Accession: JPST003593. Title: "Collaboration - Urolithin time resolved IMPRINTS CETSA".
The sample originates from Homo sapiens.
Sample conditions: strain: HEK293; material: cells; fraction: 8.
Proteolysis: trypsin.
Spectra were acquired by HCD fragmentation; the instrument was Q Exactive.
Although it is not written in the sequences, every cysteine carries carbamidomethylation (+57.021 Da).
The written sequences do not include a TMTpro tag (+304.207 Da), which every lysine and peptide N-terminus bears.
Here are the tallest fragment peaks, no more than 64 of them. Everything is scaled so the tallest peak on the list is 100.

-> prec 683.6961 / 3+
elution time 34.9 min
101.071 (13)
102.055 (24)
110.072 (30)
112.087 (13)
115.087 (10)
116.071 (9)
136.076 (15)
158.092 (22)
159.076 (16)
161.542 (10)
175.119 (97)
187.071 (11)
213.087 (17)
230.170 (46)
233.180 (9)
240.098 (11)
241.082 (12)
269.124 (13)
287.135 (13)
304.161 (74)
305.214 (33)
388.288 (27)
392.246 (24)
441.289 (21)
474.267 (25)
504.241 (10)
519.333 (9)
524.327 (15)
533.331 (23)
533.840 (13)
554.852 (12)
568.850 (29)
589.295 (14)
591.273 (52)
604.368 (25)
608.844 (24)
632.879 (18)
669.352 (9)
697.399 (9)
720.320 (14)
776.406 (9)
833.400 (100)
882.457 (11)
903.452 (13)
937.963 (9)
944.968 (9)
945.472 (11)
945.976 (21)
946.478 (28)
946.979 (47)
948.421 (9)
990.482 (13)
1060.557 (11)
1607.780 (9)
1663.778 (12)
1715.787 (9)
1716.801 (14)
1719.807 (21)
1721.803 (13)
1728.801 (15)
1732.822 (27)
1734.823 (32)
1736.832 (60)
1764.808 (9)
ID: SYNKDLESAEER
Probability correct: 99%
Alternatives: -
Elemental formula: C75[13C]14H143N19[15N]4O31
Mass error: -0.3 ppm
Cleavages seen: 9 of 11
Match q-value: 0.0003
Species: Homo sapiens
Precursor neutral mass: 2048.066 Da
Peak identities: 102.055 = Imm-E; 112.087 = Imm-R-17; 136.076 = Imm-Y; 158.092 = y1-17; 175.119 = y1; 287.135 = y2-17; 304.161 = y2; 305.214 = cleaved tag; 392.246 = b1; 504.241 = y4; 591.273 = y5; 608.844 = b5^2; 669.352 = b3; 720.320 = y6; 833.400 = y7; 948.421 = y8